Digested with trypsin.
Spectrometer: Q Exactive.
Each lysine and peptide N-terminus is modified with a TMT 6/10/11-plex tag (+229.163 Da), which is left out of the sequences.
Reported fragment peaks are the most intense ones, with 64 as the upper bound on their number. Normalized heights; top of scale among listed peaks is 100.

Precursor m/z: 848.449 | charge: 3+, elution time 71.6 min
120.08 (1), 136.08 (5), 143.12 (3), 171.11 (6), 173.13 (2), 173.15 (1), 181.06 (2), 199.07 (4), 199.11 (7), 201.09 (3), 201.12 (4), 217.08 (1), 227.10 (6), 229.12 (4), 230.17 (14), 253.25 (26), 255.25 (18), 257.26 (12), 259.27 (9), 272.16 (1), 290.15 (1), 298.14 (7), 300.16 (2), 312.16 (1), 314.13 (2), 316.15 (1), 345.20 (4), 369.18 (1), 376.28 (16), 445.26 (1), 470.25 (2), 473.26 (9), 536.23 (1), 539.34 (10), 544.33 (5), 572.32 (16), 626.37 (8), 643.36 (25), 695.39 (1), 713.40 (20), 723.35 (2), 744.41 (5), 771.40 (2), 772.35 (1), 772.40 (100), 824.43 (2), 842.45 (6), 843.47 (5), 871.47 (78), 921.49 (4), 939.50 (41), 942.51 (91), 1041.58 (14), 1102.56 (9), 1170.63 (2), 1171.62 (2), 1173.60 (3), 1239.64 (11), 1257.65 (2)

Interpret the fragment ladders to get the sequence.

Charge 3+ and m/z 848.449 put the neutral mass of the precursor at 2542.325 Da.

With water plus a proton (19.018) as the starting point, the y ladder from the C-terminus reads:
y1 376.28: +357.26 = K(+229.16)
y2 539.34: +163.06 = Y
y3 626.37: +87.03 = S
y4 713.40: +87.03 = S
y5 842.45: +129.05 = E
y6 939.50: +97.05 = P
y7 1102.56: +163.06 = Y
y8 1173.60: +71.04 = A
Delta (MH+ - last y): 1369.73 = residues left unassigned

b series, N-terminal end first, starting from the mass of a proton (1.007):
b1 345.20: +344.19 = D with the terminal +229.16
b2 473.26: +128.06 = Q
b3 572.32: +99.06 = V
b4 643.36: +71.04 = A
b5 772.40: +129.04 = E
b6 871.47: +99.07 = V
b7 942.51: +71.04 = A
b8 1041.58: +99.07 = V
b9 1170.63: +129.05 = E
b10 1257.65: +87.02 = S

From b 1257.65, y 1173.60 and the neutral mass: 113.09 = L/I

Matched to DQVAEVAVESLAYPESSYK, 2542.321 Da calc. Caveat: nothing in these steps tells L from I.

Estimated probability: 99%
Annotation: 136.08 imm. Y, 143.12 int(VA-CO), 171.11 int(VA), 173.13 int(SL-CO), 199.07 int(ES-H2O), 199.11 int(PE-CO), 201.09 int(AE), 201.12 int(SL), 217.08 int(ES), 227.10 int(PE), 229.12 int(EV), 230.17 whole tag, 272.16 int(SLA), 298.14 int(VES-H2O), 300.16 int(VAE), 314.13 int(PES), 316.15 int(VES), 345.20 b1, 376.28 y1, 445.26 a2, 470.25 y6 2+, 473.26 b2, 539.34 y2, 544.33 a3, 572.32 b3, 626.37 y3, 643.36 b4, 695.39 y4-H2O, 713.40 y4, 744.41 a5, 772.40 b5, 824.43 y5-H2O, 842.45 y5, 871.47 b6, 921.49 y6-H2O, 939.50 y6, 942.51 b7, 1041.58 b8, 1102.56 y7, 1170.63 b9, 1173.60 y8, 1239.64 b10-H2O, 1257.65 b10